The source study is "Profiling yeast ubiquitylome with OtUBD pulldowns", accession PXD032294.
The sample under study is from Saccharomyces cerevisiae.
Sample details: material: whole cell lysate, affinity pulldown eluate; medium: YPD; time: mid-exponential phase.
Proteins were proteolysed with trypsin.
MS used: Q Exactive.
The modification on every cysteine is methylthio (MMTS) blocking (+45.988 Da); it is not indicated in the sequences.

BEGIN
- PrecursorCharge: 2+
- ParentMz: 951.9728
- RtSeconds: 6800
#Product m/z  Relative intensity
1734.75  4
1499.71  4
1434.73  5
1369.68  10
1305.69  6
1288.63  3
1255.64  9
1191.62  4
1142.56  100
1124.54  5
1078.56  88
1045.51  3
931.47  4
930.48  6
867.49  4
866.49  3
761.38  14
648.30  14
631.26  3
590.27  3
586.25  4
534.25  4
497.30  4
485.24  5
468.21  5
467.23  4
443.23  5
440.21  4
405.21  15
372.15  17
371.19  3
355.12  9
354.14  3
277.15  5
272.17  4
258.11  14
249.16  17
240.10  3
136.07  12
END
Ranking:
- YIQENIPDLNIM[Oxidation]GNPR (prob. 99%)
Mods: oxidation on M12; Formula: C82H131N23O27S; Monoisotopic mass: 1901.9305 Da; Error: +0.3 ppm; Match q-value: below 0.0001; Protein match: Sphingosine-1-phosphate lyase (DPL1, Q05567); Position in protein: 460-475; Precursor neutral mass: 1901.931 Da; Order not fixed by the main ion series: Y1-I2, L9-I11, G13-N14, P15-R16
Labelled peaks: y2 (272.17), y4 (443.23), y5 (590.27), y8 (930.48), y9 (1045.51), y10 (1142.56), y11 (1255.64), y12 (1369.68), b2 (277.15), b3 (405.21), b4 (534.25), b5 (648.30), b6 (761.38), y10-CH4SO (1078.56), y10-H2O (1124.54), y12-CH4SO (1305.69), y13-CH4SO (1434.73), b5-NH3 (631.26), b13-H2O (1499.71), a2 (249.16), internal QE-H2O (240.10), internal QE (258.11), internal QEN-H2O (354.14), internal IQE (371.19), internal QEN (372.15), internal NIPD (440.21), internal IQEN (485.24), imm Y (136.07)